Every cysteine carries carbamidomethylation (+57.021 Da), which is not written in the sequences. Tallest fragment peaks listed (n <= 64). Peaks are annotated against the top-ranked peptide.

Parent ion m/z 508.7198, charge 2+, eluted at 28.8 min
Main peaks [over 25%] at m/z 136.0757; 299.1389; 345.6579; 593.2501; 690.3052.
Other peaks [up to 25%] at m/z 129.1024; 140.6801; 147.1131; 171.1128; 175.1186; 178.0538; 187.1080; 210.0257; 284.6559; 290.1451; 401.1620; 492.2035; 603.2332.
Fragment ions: 175.1186: y1 +R; 290.1451: y2 +D; 492.2035: y4 +SD; 593.2501: y5 +T; 690.3052: y6 +P; 345.6579: y6 2+; 299.1389: a2; 136.0757: imm Y
Match: YYPTSDDR
How sure: 0.99
PTMs: none
Elemental formula: C44H61N11O17
Precursor error: +0.4 ppm
Backbone bonds with an ion: 5 of 7
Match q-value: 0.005
Precursor neutral mass: 1015.425 Da

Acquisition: The protein sample was treated with trypsin for digestion. Acquired on Q Exactive with HCD.